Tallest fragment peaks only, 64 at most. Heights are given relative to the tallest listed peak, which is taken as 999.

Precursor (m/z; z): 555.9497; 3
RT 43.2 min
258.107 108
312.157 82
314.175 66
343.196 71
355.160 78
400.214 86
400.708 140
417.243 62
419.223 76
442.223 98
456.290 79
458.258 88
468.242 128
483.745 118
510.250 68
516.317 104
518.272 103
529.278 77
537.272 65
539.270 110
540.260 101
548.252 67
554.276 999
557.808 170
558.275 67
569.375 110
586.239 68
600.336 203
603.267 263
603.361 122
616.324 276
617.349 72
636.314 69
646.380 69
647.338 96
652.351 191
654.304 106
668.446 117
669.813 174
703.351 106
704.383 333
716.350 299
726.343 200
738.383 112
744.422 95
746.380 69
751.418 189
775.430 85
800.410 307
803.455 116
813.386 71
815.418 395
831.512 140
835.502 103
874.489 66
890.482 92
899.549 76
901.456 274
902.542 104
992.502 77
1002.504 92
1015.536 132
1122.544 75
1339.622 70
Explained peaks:
mz,ion
726.343,y13++
669.813,y12++
703.351,b13++
647.338,y6+
775.430,y7+
419.223,y4+
1122.544,y10+
510.250,b9++
558.275,b10-NH3++
Putative IDs: {"LTLSEMTDKLDSANK": "90%"}
Molecular formula: C69H120N18O27S
Mass error: -1.1 ppm
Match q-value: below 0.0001
Order not fixed by the main ion series: L1-T2, S4-E5, M6-D8, L10-D11, S12-A13, N14-K15

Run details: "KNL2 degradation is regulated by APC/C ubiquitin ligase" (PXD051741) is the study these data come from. The specimen is from Arabidopsis thaliana. Conditions of this sample: extract: IgG bead affinity purification, in-gel tryptic digest. Proteolytic enzyme: trypsin. These spectra were measured on maXis.